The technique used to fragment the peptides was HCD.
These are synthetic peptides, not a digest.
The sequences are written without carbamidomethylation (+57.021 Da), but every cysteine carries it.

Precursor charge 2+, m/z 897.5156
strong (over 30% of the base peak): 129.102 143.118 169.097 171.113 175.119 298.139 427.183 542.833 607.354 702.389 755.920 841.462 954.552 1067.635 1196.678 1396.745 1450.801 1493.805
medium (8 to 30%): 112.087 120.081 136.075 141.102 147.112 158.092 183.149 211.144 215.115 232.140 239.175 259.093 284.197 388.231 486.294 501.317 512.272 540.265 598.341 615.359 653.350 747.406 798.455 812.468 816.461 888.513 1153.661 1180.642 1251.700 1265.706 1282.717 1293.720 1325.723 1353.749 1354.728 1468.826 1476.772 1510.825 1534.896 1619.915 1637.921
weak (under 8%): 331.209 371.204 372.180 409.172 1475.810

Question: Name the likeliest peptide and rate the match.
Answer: GLLPAEELIRSNLGVGR
How sure: firm, 99%
Close rivals: none in contention

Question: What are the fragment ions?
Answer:
ion	m/z
immonium R-NH3	112.087
PA-CO internal	141.102
a2	143.118
y1-NH3	158.092
PA internal	169.097
b2	171.113
y1	175.119
LP-CO internal	183.149
LP internal	211.144
y2-NH3	215.115
y2	232.140
EE internal	259.093
b3	284.197
PAE internal	298.139
y3	331.209
y4-NH3	371.204
EEL internal	372.180
y4	388.231
PAEE internal	427.183
y9²⁺	486.294
y5	501.317
PAEEL internal	540.265
y10²⁺	542.833
y11²⁺	607.354
y6	615.359
PAEELI internal	653.350
y7	702.389
y14-NH3²⁺	747.406
y14²⁺	755.920
y15²⁺	812.468
y8-NH3	841.462
p-H2O²⁺	888.513
y9-NH3	954.552
y10-NH3	1067.635
y11-NH3	1196.678
b12	1293.720
y12-NH3	1325.723
y13-NH3	1396.745
y14-NH3	1493.805
y14	1510.825
b16	1619.915

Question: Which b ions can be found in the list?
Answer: b2, b3, b12 and b16.

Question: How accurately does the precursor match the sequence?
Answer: Theoretical m/z 897.5152; mass error +0.4 ppm.

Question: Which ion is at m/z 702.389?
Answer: Peak at m/z 702.389, assigned y7: the last 7 residues (SNLGVGR), charge 1+.